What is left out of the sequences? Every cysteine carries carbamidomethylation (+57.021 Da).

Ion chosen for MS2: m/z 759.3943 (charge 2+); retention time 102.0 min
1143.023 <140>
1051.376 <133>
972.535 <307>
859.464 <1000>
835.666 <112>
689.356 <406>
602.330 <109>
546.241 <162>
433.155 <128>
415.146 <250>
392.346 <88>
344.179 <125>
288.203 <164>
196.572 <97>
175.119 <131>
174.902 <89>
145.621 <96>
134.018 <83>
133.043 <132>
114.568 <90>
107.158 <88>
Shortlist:
* SDTELLGLSAQDLR, probability 0.99
PTMs: none | Elemental formula: C63H108N18O25 | Share of listed intensity explained: 71% | Backbone bonds with an ion: 7 of 13 | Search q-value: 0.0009 | Order taken from the database: S1-E4, G7-L8, A10-D12
Peak identities:
175.119 → y1
288.203 → y2
344.179 → int. TEL
415.146 → b4-H2O
433.155 → b4
546.241 → b5
602.330 → y5
689.356 → y6
859.464 → y8
972.535 → y9

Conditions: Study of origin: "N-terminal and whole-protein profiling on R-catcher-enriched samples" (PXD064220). Derived from Homo sapiens. The sample: material: cell line lysate, R-catcher-enriched proteins; treatment: R-catcher pull-down (N-terminal arginylation binder); extract: whole-protein tryptic digest, high-pH RPLC fractionated; fraction: high-pH fraction 10. Cleavage enzyme: trypsin. Fragmentation: HCD; instrument: Q Exactive.